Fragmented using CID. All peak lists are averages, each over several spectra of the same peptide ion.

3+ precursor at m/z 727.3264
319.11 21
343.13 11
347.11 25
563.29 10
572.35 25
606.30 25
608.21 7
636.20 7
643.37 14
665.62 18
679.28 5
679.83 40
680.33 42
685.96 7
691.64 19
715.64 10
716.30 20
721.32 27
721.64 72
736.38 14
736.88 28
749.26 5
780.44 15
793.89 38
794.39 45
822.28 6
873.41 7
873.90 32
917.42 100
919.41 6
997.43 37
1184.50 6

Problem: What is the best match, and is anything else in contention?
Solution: WC[Carbamidomethyl]SC[Carbamidomethyl]N[Deamidated]IFSTQDHAAAAIAR - 99%

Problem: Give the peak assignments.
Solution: 319.11 [a2]; 347.11 [b2]; 572.35 [y6]; 606.30 [y12(2+)]; 643.37 [y7]; 679.83 [y13(2+)]; 680.33 [y13(2+) iso1]; 721.32 [precursor-H2O(3+)]; 721.64 [precursor-NH3(3+)]; 736.38 [y14(2+)]; 780.44 [y8]; 793.89 [y15(2+)]; 794.39 [y15(2+) iso1]; 822.28 [b6]; 873.90 [y16(2+)]; 917.42 [y17(2+)]; 997.43 [y18(2+)]

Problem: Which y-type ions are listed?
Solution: y6, y7, y8, y12, y13, y14, y15, y16, y17 and y18.

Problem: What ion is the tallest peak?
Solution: m/z 917.42 corresponds to y17(2+), i.e. the last 17 residues (SCNIFSTQDHAAAAIAR), charge 2+.